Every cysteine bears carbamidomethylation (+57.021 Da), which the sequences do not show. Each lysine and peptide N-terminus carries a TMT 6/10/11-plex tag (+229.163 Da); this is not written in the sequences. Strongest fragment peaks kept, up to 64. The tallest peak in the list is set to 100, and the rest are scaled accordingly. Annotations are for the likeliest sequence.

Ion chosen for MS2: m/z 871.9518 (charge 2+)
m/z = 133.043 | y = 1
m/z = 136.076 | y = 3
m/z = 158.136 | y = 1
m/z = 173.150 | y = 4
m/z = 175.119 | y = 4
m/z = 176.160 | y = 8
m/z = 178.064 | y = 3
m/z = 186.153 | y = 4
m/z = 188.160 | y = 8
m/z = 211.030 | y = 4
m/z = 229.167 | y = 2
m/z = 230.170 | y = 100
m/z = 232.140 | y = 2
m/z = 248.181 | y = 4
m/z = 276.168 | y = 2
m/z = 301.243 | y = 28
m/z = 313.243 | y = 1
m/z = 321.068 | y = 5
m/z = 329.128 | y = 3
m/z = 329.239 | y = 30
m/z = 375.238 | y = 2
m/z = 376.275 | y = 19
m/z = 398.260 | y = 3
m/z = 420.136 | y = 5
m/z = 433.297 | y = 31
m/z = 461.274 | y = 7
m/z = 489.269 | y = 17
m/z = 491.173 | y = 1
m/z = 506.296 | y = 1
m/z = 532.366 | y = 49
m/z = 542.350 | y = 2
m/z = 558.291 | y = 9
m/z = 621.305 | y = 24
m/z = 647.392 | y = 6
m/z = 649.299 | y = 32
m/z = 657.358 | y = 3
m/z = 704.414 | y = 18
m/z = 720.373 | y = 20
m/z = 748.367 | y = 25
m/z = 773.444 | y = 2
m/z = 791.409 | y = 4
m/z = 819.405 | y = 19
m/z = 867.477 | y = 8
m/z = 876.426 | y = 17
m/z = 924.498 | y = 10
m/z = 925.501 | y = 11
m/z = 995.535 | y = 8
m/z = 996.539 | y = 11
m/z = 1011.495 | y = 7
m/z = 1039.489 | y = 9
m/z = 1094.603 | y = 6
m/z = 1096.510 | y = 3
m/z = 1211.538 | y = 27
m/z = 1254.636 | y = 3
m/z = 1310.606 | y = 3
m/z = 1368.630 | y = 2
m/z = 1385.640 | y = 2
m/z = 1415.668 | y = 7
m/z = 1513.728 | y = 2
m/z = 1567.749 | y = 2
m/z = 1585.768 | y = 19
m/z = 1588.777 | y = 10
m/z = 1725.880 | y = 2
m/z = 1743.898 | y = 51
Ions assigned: y1 (376.275) | y2 (433.297) | y3 (532.366) | y4 (647.392) | y5 (704.414) | y6 (867.477) | y7 (924.498) | y8 (995.535) | y9 (1094.603) | y10 (1254.636) | b1 (329.239) | b2 (489.269) | b3 (649.299) | b4 (748.367) | b5 (819.405) | b6 (876.426) | b7 (1039.489) | b8 (1096.510) | b9 (1211.538) | b10 (1310.606) | a1 (301.243) | a2 (461.274) | a3 (621.305) | a4 (720.373) | a5 (791.409) | a7 (1011.495) | CC internal (321.068) | CCV internal (420.136) | CCVA internal (491.173) | immonium C(cam) (133.043) | immonium Y (136.076) | whole tag (230.170) | y7 iso1 (925.501)
Best candidate: VCCVAGYGDVGK
Match confidence: very high, 99%
Monoisotopic mass: 1741.8897 Da; Bond coverage: 11 of 11; Neutral mass: 1741.889 Da; Order taken from the database: none

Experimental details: Conditions of this sample: organism: Eulimnogammarus cyaneus; material: whole body; mixed conditions: heat shock (24.6 °C, 24 h), control 6 °C before and after exposition, pooled reference. Protein cleavage by trypsin. Instrument for these spectra: Q Exactive. Processing: isotope clusters collapsed and converted to charge 1; other peaks left as measured.